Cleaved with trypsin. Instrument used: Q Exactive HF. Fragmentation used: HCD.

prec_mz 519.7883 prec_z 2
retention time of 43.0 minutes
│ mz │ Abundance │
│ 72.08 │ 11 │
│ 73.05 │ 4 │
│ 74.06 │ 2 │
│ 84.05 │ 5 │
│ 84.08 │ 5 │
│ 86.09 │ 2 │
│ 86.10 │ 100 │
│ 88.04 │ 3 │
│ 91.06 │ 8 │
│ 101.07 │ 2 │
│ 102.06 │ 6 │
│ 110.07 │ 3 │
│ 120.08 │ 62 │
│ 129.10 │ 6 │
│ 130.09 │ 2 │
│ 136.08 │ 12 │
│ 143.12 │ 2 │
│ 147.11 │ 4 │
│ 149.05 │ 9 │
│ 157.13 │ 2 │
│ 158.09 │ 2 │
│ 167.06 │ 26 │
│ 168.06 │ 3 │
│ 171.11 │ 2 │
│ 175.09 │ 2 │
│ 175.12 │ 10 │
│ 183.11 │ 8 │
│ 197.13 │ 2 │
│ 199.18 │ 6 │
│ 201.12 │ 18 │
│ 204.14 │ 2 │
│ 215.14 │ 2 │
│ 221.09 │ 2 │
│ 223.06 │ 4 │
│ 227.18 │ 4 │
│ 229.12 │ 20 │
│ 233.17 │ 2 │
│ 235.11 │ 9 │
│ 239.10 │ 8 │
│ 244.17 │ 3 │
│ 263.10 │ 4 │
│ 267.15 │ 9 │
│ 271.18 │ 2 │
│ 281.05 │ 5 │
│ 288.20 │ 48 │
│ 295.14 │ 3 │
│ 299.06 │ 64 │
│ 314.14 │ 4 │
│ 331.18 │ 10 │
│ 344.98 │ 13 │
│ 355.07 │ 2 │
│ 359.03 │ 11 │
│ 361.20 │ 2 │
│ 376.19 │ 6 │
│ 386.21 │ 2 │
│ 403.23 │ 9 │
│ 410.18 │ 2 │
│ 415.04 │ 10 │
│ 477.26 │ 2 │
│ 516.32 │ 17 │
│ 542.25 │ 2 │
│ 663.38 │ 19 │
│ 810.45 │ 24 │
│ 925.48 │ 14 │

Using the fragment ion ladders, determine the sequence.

Neutral precursor mass: 1037.562 Da, from m/z 519.7883 at charge 2+.

Stepping through the y ions from the C-terminus, beginning from water plus a proton (19.018):
y1 175.12: +156.10 = R
y2 288.20: +113.08 = L/I
y3 403.23: +115.03 = D
y4 516.32: +113.09 = L/I
y5 663.38: +147.06 = F
y6 810.45: +147.07 = F
y7 925.48: +115.03 = D
Between the last y ion and the whole peptide (MH+): 113.09 = L/I

Here is the b series, read from the N-terminus and starting from a proton (1.007):
b2 229.12: +228.11 = a gap consistent with D + L/I, or E + V, or M + P
b3 376.19: +147.07 = F

The matching sequence is LDFFIDLR, which has a calculated mass of 1037.555 Da. The steps do not tell L from I, so the letters chosen there are not shown by the ladders.

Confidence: firm
Matched peaks: immonium L/I = 86.10, immonium D = 88.04, immonium F = 120.08, y1-NH3 = 158.09, y1 = 175.12, a2 = 201.12, b2 = 229.12, internal-DF-CO = 235.11, internal-DF = 263.10, internal-FF-CO = 267.15, y2-NH3 = 271.18, y2 = 288.20, internal-FF = 295.14, b3 = 376.19, y3-NH3 = 386.21, y3 = 403.23, internal-DFF = 410.18, y4 = 516.32, y5 = 663.38, y6 = 810.45, y7 = 925.48